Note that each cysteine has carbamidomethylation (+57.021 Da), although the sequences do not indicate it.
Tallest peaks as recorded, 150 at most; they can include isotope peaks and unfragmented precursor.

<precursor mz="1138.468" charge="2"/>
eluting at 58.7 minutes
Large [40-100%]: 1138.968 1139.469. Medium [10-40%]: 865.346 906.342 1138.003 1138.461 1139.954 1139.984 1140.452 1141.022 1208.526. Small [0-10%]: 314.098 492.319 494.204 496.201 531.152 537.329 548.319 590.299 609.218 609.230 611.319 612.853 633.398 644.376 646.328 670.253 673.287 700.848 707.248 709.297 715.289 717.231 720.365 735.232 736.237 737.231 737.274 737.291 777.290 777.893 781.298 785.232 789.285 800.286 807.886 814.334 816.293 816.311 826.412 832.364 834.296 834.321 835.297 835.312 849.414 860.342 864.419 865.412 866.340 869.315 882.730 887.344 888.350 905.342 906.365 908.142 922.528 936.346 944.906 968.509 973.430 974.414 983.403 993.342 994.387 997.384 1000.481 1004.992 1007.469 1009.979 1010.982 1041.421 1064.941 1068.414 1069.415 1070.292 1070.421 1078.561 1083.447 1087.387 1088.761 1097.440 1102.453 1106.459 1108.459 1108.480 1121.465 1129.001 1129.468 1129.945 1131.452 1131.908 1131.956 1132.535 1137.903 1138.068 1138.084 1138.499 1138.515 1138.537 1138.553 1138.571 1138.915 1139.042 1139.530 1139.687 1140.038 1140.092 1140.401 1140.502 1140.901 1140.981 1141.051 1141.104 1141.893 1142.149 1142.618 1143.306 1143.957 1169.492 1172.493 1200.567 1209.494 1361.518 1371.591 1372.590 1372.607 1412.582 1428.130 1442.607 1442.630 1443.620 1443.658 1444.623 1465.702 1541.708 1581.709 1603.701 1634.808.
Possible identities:
  DSEGCWVAYTLEQQDGM[+15.9949]DR (confidence 0.90)
Modified residues: oxidation on M17; Elemental formula: C93H138N26O37S2; Theoretical neutral mass: 2274.9158 Da; Share of listed intensity explained: 13%; Cleavages seen: 9 of 18; Protein match: Integrin beta-2 (ITGB2, P05107); Position in protein: 666-684; Neutral mass: 2274.921 Da; Residues whose order the peaks leave open: D1-W6, T10-L11, G16-R19
Peak identities:
y4 494.204
y5 609.230
y6 737.291
y7 865.346
y8 994.387
y10 1208.526
y11 1371.591
y12 1442.630
y13 1541.708
b6 735.232
b7 834.321
b8 905.342
b9 1068.414
b3-H2O 314.098
b5-H2O 531.152
b6-H2O 717.231
b7-H2O 816.293
b8-H2O 887.344
a6 707.248
precursor-H2O^2+ 1129.468
precursor-NH3^2+ 1129.945
b6 13C 736.237
b9 13C 1069.415
b9 13C2 1070.421
y11 13C 1372.590

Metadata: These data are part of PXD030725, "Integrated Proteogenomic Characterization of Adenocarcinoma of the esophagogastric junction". The specimen is from Homo sapiens. Cleaved with trypsin. Run on autoflex.